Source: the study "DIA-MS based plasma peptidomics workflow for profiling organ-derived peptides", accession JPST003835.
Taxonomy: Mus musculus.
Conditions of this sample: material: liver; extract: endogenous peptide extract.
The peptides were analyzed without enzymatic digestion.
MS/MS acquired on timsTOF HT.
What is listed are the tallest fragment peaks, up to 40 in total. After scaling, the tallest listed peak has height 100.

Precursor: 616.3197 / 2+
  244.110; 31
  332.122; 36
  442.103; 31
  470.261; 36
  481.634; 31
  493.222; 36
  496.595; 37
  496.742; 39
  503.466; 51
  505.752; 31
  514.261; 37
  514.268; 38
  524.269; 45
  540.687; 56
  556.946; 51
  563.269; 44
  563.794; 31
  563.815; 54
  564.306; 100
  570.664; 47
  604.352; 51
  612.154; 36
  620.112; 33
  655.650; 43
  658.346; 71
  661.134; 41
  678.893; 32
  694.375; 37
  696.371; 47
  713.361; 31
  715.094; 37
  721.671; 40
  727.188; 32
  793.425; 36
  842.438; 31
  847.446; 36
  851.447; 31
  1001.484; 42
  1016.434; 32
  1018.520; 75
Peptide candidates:
* NVTAGKDGVANVS: very likely, 90%
Chemical formula: C50H86N16O20
Calculated mass: 1230.6204 Da
Precursor mass error: +3.6 ppm
Matched intensity: 15%
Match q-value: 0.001
From protein: Superoxide dismutase [Cu-Zn] (Sod1, P08228)
Residues: 87-99
Taxon: Mus musculus
Peak annotations: 1018.520: y11, 842.438: b9, 514.261: b11++, 563.794: b12++, 1001.484: y11-NH3, 505.752: b11-NH3++